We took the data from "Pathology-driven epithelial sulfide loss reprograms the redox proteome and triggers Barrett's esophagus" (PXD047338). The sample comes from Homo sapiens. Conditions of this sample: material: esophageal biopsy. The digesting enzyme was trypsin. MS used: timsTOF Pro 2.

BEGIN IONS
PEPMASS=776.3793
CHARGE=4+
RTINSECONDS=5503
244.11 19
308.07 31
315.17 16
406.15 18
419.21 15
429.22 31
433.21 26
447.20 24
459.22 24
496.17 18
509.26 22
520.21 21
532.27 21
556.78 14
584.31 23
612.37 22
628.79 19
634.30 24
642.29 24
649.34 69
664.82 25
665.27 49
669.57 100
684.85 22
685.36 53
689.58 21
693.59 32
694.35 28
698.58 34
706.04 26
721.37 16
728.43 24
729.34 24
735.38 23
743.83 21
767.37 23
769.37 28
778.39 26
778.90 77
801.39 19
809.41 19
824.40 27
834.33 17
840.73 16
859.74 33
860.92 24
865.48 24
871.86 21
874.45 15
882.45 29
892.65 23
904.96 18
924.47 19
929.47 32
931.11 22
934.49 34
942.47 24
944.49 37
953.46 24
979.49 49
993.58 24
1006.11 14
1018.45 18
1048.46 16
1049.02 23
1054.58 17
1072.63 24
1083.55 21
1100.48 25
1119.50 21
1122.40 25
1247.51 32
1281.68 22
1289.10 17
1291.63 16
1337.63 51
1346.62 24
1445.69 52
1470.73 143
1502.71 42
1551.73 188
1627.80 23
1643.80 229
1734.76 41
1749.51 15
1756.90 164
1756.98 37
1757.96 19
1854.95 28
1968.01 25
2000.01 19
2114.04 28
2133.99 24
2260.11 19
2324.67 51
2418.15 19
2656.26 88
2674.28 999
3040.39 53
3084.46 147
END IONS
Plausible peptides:
1. VGGTNPN(deam)GGSFEEVLSSTAHASAQSLAGGSRR (prob. 85%)
PTMs: deamidation on N7
Elemental formula: C127H204N42O49
Calculated monoisotopic mass: 3101.4762 Da
Error: +3.8 ppm
Bond coverage: 11 of 31
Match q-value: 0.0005
Source protein: Tumor protein D53 (TPD52L1, Q16890)
Taxon: Homo sapiens
Fragment annotation: 315.17 = b4, 649.34 = y13(2+), 684.85 = y14(2+), 735.38 = y15(2+), 778.90 = y16(2+), 859.74 = y26(3+), 1049.02 = y21-NH3(2+), 1247.51 = b13, 1289.10 = y26(2+), 1337.63 = y27(2+), 1551.73 = precursor(2+), 1643.80 = y17, 1734.76 = b18, 1756.90 = y18, 1968.01 = y20-NH3, 2114.04 = y21, 2656.26 = y27-H2O, 2674.28 = y27